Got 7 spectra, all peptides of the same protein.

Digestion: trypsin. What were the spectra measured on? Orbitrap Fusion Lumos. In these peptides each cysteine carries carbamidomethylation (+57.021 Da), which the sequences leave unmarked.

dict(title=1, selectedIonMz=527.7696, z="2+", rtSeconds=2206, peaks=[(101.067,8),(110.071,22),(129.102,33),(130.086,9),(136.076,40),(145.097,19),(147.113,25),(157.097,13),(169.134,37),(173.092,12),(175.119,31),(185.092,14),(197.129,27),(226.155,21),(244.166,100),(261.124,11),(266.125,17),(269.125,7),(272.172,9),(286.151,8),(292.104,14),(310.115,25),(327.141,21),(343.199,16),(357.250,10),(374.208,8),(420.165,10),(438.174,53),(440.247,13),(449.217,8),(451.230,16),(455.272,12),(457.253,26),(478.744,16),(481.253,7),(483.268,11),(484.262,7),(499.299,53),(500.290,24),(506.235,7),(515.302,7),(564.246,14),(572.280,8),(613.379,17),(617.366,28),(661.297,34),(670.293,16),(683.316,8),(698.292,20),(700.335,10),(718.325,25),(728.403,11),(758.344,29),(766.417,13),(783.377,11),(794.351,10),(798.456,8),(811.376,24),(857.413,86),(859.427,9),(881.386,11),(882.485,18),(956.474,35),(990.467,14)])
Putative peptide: GDHQPYLPK
Estimated probability: 99%
Identified fragments:
* 244.166 = y2
* 438.174 = b4
* 136.076 = imm Y
* 129.102 = y1-H2O
* 617.366 = y5
* 310.115 = b3
* 147.113 = y1
* 811.376 = b7
* 110.071 = imm H
* 226.155 = y2-H2O
* 698.292 = b6
* 882.485 = y7
* 670.293 = a6
* 292.104 = b3-H2O
* 728.403 = y6-NH3
* 783.377 = a7
* 420.165 = b4-H2O
* 357.250 = y3
* 794.351 = b7-NH3
* 130.086 = y1-NH3
* 374.208 = int. PYL

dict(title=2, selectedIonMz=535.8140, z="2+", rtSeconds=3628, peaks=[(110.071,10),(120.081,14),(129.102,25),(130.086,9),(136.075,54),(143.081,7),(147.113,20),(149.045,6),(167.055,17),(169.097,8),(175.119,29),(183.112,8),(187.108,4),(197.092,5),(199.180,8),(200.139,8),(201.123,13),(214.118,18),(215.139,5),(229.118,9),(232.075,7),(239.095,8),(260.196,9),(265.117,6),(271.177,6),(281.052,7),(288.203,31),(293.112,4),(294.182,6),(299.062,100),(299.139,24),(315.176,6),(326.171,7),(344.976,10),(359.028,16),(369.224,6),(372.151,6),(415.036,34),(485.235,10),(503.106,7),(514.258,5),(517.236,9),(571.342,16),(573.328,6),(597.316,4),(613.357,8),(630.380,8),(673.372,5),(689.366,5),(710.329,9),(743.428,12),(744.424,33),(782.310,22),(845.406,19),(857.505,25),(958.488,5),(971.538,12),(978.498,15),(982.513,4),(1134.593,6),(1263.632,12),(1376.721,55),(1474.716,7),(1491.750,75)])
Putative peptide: VNINQEILK
Estimated probability: 99%
Identified fragments:
* 744.424 = y6
* 129.102 = y1-H2O
* 857.505 = y7
* 147.113 = y1
* 214.118 = b2
* 971.538 = y8
* 260.196 = y2
* 130.086 = y1-NH3
* 630.380 = y5
* 613.357 = y5-NH3
* 197.092 = b2-NH3

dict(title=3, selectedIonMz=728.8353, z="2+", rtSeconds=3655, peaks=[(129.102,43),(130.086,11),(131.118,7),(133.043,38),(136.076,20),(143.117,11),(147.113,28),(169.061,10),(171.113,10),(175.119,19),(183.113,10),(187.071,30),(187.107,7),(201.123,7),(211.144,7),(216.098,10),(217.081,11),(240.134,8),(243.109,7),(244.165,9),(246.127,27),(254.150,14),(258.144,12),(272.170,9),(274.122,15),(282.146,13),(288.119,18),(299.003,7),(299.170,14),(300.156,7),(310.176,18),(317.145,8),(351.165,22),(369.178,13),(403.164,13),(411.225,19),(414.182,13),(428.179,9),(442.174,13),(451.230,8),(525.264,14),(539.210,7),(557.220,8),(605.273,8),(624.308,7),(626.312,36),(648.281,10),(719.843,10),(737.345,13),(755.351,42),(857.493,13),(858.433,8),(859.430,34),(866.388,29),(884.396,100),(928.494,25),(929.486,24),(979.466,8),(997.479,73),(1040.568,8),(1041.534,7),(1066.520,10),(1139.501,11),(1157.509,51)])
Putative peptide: EGLCLEETNTYK
Estimated probability: 99%
Identified fragments:
* 884.396 = y7
* 997.479 = y8
* 1157.509 = y9
* 129.102 = y1-H2O
* 755.351 = y6
* 133.043 = imm C(cam)
* 626.312 = y5
* 187.071 = b2
* 866.388 = y7-H2O
* 147.113 = y1
* 246.127 = int. LC-CO
* 136.076 = imm Y
* 411.225 = y3
* 310.176 = y2
* 274.122 = int. LC
* 525.264 = y4
* 369.178 = y6-H2O^2+
* 442.174 = b4-H2O
* 737.345 = y6-H2O
* 403.164 = int. CLE
* 282.146 = b3-H2O
* 130.086 = y1-NH3
* 1139.501 = y9-H2O
* 143.117 = int. GL-CO
* 169.061 = b2-H2O
* 171.113 = int. GL
* 216.098 = int. TN
* 979.466 = y8-H2O
* 317.145 = int. TNT
* 300.156 = b3

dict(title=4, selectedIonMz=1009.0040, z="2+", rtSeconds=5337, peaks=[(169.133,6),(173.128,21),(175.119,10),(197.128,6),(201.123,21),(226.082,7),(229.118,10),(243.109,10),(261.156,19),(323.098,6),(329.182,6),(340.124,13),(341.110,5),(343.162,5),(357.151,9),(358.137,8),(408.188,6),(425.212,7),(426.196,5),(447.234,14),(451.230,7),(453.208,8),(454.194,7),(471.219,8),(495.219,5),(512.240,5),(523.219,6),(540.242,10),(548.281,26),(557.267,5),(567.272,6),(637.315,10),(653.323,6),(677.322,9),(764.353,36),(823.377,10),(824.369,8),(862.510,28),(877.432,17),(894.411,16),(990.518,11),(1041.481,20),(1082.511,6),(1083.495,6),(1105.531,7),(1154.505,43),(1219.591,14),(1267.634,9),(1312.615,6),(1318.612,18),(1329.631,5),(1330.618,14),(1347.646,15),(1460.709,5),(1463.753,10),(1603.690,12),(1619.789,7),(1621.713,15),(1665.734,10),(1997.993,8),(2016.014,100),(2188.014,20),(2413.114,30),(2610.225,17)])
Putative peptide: SIQNNIQNDLLSETWNK
Estimated probability: 99%
Identified fragments:
* 764.353 = y6
* 548.281 = y4
* 201.123 = b2
* 173.128 = a2
* 261.156 = y2
* 877.432 = y7
* 1347.646 = y11
* 1219.591 = y10
* 1330.618 = y11-NH3
* 447.234 = y3
* 990.518 = y8
* 540.242 = b5-NH3
* 357.151 = int. QNN
* 677.322 = y5
* 471.219 = int. IQND
* 1105.531 = y9
* 425.212 = b4-H2O
* 653.323 = b6-NH3
* 329.182 = b3
* 426.196 = b4-NH3
* 1460.709 = y12
* 1329.631 = y11-H2O
* 343.162 = int. NDL
* 557.267 = b5

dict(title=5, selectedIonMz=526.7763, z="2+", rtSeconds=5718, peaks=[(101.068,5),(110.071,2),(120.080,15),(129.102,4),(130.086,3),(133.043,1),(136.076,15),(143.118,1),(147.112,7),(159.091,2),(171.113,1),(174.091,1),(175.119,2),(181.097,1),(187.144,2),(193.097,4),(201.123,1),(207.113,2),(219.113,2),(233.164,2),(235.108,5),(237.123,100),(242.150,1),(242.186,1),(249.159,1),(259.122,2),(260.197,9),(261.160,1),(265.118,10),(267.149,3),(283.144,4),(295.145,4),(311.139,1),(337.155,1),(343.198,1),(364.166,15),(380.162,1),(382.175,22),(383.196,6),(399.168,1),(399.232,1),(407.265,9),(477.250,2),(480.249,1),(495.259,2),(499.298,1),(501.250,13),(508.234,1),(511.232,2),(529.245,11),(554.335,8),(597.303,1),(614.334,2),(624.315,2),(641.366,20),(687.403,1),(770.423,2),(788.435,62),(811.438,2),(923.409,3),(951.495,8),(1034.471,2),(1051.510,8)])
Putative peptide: TYFSFFIK
Estimated probability: 99%
Identified fragments:
* 237.123 = a2
* 788.435 = y6
* 382.175 = int. FSF
* 641.366 = y5
* 364.166 = int. FSF-H2O
* 120.080 = imm F
* 136.076 = imm Y
* 529.245 = int. FSFF
* 265.118 = b2
* 260.197 = y2
* 407.265 = y3
* 554.335 = y4
* 951.495 = y7
* 147.112 = y1
* 235.108 = int. FS
* 129.102 = y1-H2O
* 295.145 = int. FF
* 283.144 = int. YF-CO
* 267.149 = int. FF-CO
* 130.086 = y1-NH3
* 770.423 = y6-H2O
* 495.259 = int. SFFI
* 233.164 = int. FI-CO
* 207.113 = int. FS-CO
* 311.139 = int. YF
* 242.186 = y2-H2O
* 261.160 = int. FI

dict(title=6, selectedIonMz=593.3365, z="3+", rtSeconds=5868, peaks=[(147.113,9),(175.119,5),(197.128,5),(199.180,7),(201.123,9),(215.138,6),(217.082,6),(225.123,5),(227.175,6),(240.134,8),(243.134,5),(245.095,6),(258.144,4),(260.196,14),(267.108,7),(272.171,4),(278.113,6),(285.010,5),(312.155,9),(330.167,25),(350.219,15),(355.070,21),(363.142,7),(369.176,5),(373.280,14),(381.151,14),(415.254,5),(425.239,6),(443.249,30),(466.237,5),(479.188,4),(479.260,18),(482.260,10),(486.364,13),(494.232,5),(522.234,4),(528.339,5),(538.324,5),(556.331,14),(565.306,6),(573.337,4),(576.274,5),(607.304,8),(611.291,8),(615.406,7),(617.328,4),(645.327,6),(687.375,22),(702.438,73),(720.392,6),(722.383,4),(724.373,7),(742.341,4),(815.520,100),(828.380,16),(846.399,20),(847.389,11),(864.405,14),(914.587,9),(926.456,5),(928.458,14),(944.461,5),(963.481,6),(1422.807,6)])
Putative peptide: EKEIYNSVLSEILLK
Estimated probability: 99%
Identified fragments:
* 815.520 = y7
* 702.438 = y6
* 443.249 = int. LSEI
* 330.167 = int. LSE
* 846.399 = b7-H2O
* 373.280 = y3
* 260.196 = y2
* 864.405 = b7
* 486.364 = y4
* 847.389 = b7-NH3
* 482.260 = b4-H2O
* 147.113 = y1
* 312.155 = int. LSE-H2O
* 914.587 = y8
* 201.123 = int. LS
* 240.134 = b2-H2O
* 199.180 = int. IL-CO
* 615.406 = y5
* 217.082 = int. SE
* 227.175 = int. IL
* 278.113 = int. YN
* 963.481 = b8
* 645.327 = b5-H2O
* 215.138 = int. EI-CO
* 369.176 = b3-H2O
* 243.134 = int. EI
* 225.123 = int. EI-H2O
* 258.144 = b2

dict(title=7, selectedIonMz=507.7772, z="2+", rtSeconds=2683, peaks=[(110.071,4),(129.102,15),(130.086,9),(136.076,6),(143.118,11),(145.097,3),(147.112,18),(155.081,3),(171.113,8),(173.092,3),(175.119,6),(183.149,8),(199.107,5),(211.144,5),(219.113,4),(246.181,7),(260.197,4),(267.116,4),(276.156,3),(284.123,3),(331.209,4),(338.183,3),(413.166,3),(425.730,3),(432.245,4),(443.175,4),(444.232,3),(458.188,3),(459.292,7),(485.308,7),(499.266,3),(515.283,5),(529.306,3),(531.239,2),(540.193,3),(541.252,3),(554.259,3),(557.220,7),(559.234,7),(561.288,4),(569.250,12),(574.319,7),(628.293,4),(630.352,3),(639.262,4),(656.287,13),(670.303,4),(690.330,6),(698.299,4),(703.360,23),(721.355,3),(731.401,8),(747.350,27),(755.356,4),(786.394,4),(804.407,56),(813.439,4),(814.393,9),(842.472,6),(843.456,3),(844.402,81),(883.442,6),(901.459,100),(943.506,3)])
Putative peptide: LPTEDNVVK
Estimated probability: 99%
Identified fragments:
* 901.459 = y8
* 804.407 = y7
* 703.360 = y6
* 147.112 = y1
* 129.102 = y1-H2O
* 656.287 = int. PTEDNV
* 130.086 = y1-NH3
* 183.149 = a2
* 246.181 = y2
* 574.319 = y5
* 557.220 = int. PTEDN
* 459.292 = y4
* 883.442 = y8-H2O
* 211.144 = b2
* 199.107 = int. PT
* 443.175 = int. PTED
* 670.303 = b6
* 786.394 = y7-H2O
* 499.266 = p-NH3^2+
* 458.188 = int. EDNV
Likely interfering peptide: GIPGEEGVEK (2+, m/z 507.76): b2 171.113, y2 276.156, y4 432.245, y5 561.288, y6 690.330, y7 747.350, y8 844.402

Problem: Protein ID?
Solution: Calponin-homology (CH) domain-containing protein (g.31663, A0A1B6FQG1, Cuerna arida).